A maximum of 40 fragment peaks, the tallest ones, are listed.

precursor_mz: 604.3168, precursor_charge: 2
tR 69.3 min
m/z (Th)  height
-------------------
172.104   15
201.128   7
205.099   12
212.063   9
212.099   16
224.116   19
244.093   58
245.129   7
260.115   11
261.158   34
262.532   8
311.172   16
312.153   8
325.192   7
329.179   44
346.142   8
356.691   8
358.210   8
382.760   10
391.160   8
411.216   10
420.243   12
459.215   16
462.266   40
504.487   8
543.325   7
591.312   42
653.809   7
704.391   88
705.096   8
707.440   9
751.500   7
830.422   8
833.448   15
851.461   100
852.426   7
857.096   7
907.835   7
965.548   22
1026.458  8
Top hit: GADIFLESLSR, 99%
Calculated mass: 1206.6245 Da
Mass error: -4.5 ppm
Share of listed intensity explained: 53%
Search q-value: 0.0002
Protein's organism: Rattus norvegicus
Precursor neutral mass: 1206.619 Da
Matched peaks:
244.093	b3
245.129	y2-NH3
261.158	internal IF
358.210	y3-NH3
462.266	y4
591.312	y5
704.391	y6
833.448	y7-H2O
851.461	y7

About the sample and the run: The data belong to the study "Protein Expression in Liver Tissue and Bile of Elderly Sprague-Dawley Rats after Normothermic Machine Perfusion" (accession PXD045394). The sample analysed here came from Rattus norvegicus. Sample conditions: strain: Sprague-Dawley; material: liver tissue. Protease used: trypsin. The peptides were measured on impact II.